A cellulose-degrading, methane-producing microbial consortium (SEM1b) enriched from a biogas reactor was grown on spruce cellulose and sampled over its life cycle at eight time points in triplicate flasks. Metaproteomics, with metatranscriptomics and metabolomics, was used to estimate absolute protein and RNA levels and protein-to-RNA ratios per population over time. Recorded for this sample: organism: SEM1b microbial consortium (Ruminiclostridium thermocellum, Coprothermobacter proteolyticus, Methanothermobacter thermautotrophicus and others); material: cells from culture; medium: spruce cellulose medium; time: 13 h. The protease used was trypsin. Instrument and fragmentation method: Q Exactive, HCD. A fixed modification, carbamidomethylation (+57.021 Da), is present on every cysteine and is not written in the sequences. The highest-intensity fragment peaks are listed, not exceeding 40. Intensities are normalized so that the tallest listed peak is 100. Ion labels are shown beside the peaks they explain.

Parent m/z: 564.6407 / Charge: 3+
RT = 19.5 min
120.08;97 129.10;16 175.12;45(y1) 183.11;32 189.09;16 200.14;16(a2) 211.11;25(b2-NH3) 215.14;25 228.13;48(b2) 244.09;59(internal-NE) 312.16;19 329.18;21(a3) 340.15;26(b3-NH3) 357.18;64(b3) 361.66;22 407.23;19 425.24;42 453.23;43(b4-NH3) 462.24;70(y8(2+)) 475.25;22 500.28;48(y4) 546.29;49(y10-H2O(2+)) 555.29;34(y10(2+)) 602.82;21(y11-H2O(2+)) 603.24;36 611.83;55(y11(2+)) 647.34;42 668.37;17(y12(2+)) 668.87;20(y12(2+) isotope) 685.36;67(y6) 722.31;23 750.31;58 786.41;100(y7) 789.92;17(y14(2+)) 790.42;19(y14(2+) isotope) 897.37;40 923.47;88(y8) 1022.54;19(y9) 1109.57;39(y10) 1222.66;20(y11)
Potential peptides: {"INEILSVHTGQPIDR": "almost certain, 99%"}
Modified residues: none | Chemical formula: C73H122N22O24 | Monoisotopic mass: 1690.9002 Da | Precursor error: +0.0 ppm | Observed mass: 1690.900 Da | Residues whose order the peaks leave open: G10-Q11, P12-D14